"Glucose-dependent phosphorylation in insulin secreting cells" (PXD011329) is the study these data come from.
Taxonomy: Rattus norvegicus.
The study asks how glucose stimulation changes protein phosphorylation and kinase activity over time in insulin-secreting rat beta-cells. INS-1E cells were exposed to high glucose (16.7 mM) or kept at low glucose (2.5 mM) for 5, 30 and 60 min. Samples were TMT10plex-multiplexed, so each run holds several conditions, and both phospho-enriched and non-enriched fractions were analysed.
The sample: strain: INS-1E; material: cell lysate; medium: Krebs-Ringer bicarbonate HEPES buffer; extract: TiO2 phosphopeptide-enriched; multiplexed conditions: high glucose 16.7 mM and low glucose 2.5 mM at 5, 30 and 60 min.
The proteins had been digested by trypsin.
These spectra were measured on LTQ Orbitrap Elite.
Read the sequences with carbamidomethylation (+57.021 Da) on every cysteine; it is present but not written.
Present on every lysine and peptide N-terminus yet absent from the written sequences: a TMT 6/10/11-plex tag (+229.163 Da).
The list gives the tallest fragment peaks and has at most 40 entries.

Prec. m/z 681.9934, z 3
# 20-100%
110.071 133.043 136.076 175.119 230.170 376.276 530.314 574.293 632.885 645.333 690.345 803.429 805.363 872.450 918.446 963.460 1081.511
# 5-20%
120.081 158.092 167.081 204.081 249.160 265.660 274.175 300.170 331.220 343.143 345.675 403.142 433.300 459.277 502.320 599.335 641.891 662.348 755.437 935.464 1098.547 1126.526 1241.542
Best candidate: TQACLCYICAGNVER (0.99)
Modified residues: only the fixed ones
Elemental formula: C81[13C]4H139N24[15N]O27S3
Theoretical neutral mass: 2042.9539 Da
Precursor error: +2.2 ppm
Explained intensity: 74%
Protein: Protein transport protein Sec31A (Sec31a, Q9Z2Q1)
Position in protein: 686-700
Organism: Rattus norvegicus
Order not fixed by the main ion series: G11-E14
Labelled peaks: 136.08 = Imm-Y, 805.36 = y7, 690.35 = b4, 133.04 = Imm-C(cam), 230.17 = tag ion, 530.31 = b3, 963.46 = b6, 803.43 = b5, 175.12 = y1, 918.45 = y8, 574.29 = y5, 645.33 = y6, 1081.51 = y9, 459.28 = b2, 1126.53 = b7, 662.35 = a4, 935.46 = a6, 1241.54 = y10, 158.09 = y1-NH3, 502.32 = a3, 403.14 = int. CAGN, 331.22 = b1